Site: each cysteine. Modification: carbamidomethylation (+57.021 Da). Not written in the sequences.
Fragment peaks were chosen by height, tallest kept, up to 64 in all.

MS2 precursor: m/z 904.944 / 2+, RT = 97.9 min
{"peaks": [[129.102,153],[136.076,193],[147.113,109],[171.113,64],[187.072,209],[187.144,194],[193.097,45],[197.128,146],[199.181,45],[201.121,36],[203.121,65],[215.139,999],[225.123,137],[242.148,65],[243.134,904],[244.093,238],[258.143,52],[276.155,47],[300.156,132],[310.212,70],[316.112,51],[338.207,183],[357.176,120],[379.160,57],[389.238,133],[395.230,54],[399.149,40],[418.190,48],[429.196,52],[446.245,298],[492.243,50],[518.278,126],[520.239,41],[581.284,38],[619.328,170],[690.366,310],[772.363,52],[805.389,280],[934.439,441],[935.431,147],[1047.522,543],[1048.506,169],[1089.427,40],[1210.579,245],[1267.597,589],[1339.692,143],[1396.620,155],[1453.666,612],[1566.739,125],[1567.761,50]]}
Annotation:
* 147.113 = y1 +K
* 276.155 = y2 +E
* 389.238 = y3 +L
* 518.278 = y4 +E
* 619.328 = y5 +T
* 690.366 = y6 +A
* 805.389 = y7 +D
* 934.439 = y8 +E
* 1047.522 = y9 +L
* 1210.579 = y10 +Y
* 1267.597 = y11 +G
* 1453.666 = y13 +GE
* 1566.739 = y14 +I
* 243.134 = b2 +EL
* 129.102 = y1-H2O
* 258.143 = y2-H2O
* 225.123 = b2-H2O
* 338.207 = b3-H2O
* 395.230 = b4-H2O
* 215.139 = a2
* 171.113 = internal IG
* 187.072 = internal GE
* 244.093 = internal GEG
* 300.156 = internal IGE
* 316.112 = internal EDA
* 357.176 = internal IGEG
* 429.196 = internal LEDA
* 136.076 = imm(Y)
Rank 1: ELIGEGYLEDATELEK (99%)
Monoisotopic mass: 1807.8727 Da | Share of listed intensity explained: 78% | Taxon: Streptococcus mutans

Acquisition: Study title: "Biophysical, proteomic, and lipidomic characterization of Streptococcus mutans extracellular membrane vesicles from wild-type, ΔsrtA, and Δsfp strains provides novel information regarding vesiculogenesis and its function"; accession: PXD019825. The sample analysed here came from Streptococcus mutans serotype C. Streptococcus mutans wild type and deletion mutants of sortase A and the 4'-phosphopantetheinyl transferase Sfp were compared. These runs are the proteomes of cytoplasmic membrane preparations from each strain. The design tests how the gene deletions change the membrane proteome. Sample details: material: cytoplasmic membrane; medium: Terleckyj defined medium; genotype: sfp deletion. Peptides were produced with trypsin as the protease. Measurements were performed with Q Exactive HF as the instrument.